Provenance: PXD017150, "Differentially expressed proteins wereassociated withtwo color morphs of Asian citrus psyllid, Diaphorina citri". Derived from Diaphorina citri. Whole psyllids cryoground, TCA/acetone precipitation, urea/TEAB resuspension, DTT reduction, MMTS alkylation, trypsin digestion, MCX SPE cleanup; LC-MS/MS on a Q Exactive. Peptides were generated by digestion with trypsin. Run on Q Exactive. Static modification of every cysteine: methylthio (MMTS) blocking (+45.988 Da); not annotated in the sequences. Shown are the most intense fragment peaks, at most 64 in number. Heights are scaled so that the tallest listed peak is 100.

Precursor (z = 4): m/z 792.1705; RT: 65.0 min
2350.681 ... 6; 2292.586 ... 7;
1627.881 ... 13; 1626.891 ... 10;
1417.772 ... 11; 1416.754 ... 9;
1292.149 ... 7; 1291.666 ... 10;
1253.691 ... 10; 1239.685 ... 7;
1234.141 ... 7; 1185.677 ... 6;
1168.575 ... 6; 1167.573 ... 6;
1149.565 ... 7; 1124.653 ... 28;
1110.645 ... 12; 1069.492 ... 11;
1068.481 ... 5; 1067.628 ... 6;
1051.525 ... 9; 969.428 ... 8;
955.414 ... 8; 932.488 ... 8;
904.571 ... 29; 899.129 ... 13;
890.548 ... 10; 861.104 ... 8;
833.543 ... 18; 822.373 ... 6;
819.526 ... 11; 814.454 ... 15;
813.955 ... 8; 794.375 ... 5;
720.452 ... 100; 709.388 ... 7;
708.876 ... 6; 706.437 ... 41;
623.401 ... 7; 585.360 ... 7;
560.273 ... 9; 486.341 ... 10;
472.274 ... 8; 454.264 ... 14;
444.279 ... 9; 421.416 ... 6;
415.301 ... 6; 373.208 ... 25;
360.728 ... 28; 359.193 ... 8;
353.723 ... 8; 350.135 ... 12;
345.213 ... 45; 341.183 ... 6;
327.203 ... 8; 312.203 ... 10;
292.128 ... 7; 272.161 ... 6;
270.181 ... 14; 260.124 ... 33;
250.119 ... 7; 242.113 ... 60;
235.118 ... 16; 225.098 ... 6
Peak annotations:
mz,ion
415.301,y3 +ILR(me)
486.341,y4 +A
623.401,y5 +H
312.203,y5²⁺
720.452,y6 +P
360.728,y6²⁺
833.543,y7 +L
904.571,y8 +A
1067.628,y9 +Y
1124.653,y10 +G
1253.691,y11 +E
1416.754,y12 +Y
708.876,y12²⁺
1626.891,y14 +PI
813.955,y14²⁺
861.104,y24³⁺
260.124,b3 +TTG
373.208,b4 +I
472.274,b5 +V
585.360,b6 +L
444.279,y8-NH3²⁺
242.113,b3-H2O
454.264,b5-H2O
345.213,a4
225.098,int(SH)
235.118,int(PH)
270.181,int(GIV)
272.161,int(TGI)
292.128,int(GYA)
350.135,int(YEG)
560.273,int(PIYEG)
1627.881,y14+i
Peptide: TTGIVLDSGDGVSHTVPIYEGYALPHAILR(me) (high)
Chemical formula: C143H225N37O44
Calculated monoisotopic mass: 3164.6506 Da
Cleavages seen: 15 of 29